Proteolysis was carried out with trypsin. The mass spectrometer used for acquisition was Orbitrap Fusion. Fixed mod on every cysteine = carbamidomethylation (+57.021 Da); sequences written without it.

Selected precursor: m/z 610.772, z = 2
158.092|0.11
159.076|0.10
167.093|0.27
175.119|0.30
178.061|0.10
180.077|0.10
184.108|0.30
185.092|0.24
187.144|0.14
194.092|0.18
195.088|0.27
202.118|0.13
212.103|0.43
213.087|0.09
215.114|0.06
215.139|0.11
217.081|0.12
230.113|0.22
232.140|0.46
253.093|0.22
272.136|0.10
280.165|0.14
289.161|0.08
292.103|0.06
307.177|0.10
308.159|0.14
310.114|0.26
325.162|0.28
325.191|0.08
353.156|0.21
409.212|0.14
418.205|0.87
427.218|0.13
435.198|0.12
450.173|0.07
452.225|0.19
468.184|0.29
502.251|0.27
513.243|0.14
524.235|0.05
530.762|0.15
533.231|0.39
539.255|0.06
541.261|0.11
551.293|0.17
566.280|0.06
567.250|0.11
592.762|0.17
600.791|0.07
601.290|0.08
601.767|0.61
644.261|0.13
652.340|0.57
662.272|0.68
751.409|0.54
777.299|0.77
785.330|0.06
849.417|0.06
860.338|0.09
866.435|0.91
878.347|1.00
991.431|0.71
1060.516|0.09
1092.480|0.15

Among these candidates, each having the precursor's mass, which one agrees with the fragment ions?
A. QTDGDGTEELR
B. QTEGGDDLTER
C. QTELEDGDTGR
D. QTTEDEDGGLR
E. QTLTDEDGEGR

E.

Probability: 99%
Fragment annotation:
- 158.092: y1-NH3+
- 175.119: y1+
- 187.144: TL-CO internal
- 202.118: a2+
- 212.103: b2-H2O+
- 213.087: b2-NH3+
- 215.114: y2-NH3+
- 215.139: TL internal
- 217.081: TD internal
- 230.113: b2+
- 232.140: y2+
- 418.205: y4+
- 427.218: b4-NH3+
- 533.231: y5+
- 541.261: b5-H2O+
- 601.767: p-H2O++
- 644.261: y6-H2O+
- 662.272: y6+
- 777.299: y7+
- 785.330: b7-H2O+
- 860.338: y8-H2O+
- 878.347: y8+
- 991.431: y9+
- 1092.480: y10+
Apparently also in the isolation window: SAGHDVTVYNR (2+, m/z 609.80): b2+ 159.076, y2+ 289.161, b4+ 353.156, y3+ 452.225, b5+ 468.184, y4+ 551.293, b6+ 567.250, y5+ 652.340, y6+ 751.409, y7+ 866.435, y9+ 1060.516